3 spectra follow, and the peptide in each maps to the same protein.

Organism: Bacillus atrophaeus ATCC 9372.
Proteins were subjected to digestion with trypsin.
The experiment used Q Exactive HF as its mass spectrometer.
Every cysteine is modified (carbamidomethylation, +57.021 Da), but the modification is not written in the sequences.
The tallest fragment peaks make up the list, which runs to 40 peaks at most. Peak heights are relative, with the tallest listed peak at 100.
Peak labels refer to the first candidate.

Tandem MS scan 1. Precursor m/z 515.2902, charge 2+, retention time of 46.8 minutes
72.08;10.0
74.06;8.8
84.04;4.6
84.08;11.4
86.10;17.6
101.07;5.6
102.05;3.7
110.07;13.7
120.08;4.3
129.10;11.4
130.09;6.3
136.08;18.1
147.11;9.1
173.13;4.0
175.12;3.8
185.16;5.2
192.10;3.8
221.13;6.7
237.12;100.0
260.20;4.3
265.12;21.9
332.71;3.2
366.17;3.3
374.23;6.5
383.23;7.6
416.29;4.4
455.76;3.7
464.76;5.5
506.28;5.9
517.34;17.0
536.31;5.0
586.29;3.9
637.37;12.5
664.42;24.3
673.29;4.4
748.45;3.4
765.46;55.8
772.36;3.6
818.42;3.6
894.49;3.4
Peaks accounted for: y1+ (147.11); y3+ (416.29); y4+ (517.34); y5+ (664.42); y5++ (332.71); y6+ (765.46); y6++ (383.23); y7++ (464.76); b2+ (265.12); b3+ (366.17); y1-H2O+ (129.10); y1-NH3+ (130.09); y6-NH3+ (748.45); y6-H2O++ (374.23); y7-H2O++ (455.76); a1+ (74.06); a2+ (237.12); prec-H2O++ (506.28); immonium K-NH3 (84.08); immonium L/I (86.10); immonium F (120.08); immonium Y (136.08)
Sequence: TYTFTIRK, probability 0.99

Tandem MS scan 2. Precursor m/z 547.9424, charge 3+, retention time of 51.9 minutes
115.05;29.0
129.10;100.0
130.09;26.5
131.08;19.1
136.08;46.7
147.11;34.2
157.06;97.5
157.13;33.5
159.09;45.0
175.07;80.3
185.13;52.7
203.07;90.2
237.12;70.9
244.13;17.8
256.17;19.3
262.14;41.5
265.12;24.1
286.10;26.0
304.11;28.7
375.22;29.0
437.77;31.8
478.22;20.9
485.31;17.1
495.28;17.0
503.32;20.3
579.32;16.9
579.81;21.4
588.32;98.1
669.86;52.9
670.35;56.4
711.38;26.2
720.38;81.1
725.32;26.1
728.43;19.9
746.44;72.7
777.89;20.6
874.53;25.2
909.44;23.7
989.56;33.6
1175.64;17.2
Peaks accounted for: y1+ (147.11); y2+ (262.14); y3+ (375.22); y4+ (503.32); y7+ (746.44); y8+ (874.53); y8++ (437.77); y9+ (989.56); y9++ (495.28); y10+ (1175.64); y10++ (588.32); y11++ (669.86); y12++ (720.38); y13++ (777.89); b2+ (203.07); b3+ (304.11); y1-H2O+ (129.10); y1-NH3+ (130.09); y2-H2O+ (244.13); y4-H2O+ (485.31); y7-H2O+ (728.43); y10-H2O++ (579.32); y10-NH3++ (579.81); y12-H2O++ (711.38); b3-H2O+ (286.10); a2+ (175.07); internal TY-CO (237.12); internal TY (265.12); immonium Y (136.08); immonium W (159.09); y11++ M+1 (670.35)
Sequence: SDTYWDKGSVKLDK, probability 0.99

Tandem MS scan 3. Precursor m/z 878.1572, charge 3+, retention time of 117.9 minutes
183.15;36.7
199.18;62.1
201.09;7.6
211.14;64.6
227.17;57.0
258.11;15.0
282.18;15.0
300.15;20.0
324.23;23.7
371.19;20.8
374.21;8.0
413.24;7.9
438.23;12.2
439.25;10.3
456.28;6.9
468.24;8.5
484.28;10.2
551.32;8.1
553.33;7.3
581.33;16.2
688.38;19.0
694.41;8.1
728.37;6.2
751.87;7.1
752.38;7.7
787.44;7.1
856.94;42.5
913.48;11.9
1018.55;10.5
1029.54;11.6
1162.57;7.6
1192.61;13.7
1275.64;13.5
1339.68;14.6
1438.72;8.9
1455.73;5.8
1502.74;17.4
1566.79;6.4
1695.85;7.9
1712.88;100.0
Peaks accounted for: y3+ (438.23); y4+ (551.32); y5+ (688.38); y6+ (787.44); y8+ (1029.54); y9+ (1192.61); y10+ (1339.68); y11+ (1502.74); y11++ (751.87); y13+ (1712.88); y13++ (856.94); y14++ (913.48); y16++ (1018.55); b2+ (227.17); b7+ (694.41); y13-NH3+ (1695.85); a2+ (199.18); internal PI-CO (183.15); internal EA (201.09); internal PI (211.14); internal GEA (258.11); internal API (282.18); internal LGE (300.15); internal PII (324.23); internal LGEA (371.19); internal PIY (374.21); internal LLGE (413.24); y11++ M+1 (752.38)
Sequence: LLLGEAPIIPIYFYNQVHLYQK, probability 0.99

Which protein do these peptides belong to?
Dipeptide ABC transporter (Dipeptide-binding lipoprotein) (BATR1942_04165, A0ABM5LVM4).

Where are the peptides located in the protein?
TYTFTIRK (101-108), SDTYWDKGSVKLDK (235-248), LLLGEAPIIPIYFYNQVHLYQK (499-520).

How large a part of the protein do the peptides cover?
The covered part amounts to 44 of 541 residues (8%).